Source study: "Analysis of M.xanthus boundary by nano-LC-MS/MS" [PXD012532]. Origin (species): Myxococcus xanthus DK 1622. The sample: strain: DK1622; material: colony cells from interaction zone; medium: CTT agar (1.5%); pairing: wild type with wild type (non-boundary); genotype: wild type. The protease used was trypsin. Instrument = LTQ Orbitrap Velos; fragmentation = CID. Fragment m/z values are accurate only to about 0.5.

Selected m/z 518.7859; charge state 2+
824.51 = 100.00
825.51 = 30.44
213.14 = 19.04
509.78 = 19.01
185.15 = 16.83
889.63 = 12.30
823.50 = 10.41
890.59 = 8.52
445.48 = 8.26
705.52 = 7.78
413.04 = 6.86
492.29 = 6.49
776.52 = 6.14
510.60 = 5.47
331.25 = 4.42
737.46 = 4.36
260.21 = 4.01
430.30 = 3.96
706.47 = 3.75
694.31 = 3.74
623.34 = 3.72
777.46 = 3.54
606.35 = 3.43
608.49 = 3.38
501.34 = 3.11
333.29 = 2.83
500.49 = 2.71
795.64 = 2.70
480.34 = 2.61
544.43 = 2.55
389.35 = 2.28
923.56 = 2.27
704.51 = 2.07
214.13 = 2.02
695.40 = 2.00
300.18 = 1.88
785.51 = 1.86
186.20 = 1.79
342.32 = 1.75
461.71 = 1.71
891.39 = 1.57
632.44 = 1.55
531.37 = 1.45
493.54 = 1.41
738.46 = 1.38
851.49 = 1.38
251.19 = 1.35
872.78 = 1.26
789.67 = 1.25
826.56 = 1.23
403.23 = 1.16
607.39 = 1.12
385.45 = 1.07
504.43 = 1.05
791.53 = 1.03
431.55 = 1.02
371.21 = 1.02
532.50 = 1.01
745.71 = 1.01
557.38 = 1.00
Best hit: LVSEQFSVK
Probability correct: 0.99
Formula: C47H77N11O15; Calculated mass: 1035.5601 Da; Explained intensity: 60%; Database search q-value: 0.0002; Protein: Lipoprotein (MXAN_7039, Q1CWS1); Residues: 260-268; Protein's organism: Myxococcus xanthus; Order taken from the database: S7-V8
Interpreted peaks: 185.15 (a2), 213.14 (b2), 333.29 (y3), 480.34 (y4), 509.78 (precursor-H2O 2+), 608.49 (y5), 704.51 (b6), 737.46 (y6), 738.46 (y6 M+1), 824.51 (y7), 825.51 (y7 M+1), 890.59 (b8), 923.56 (y8)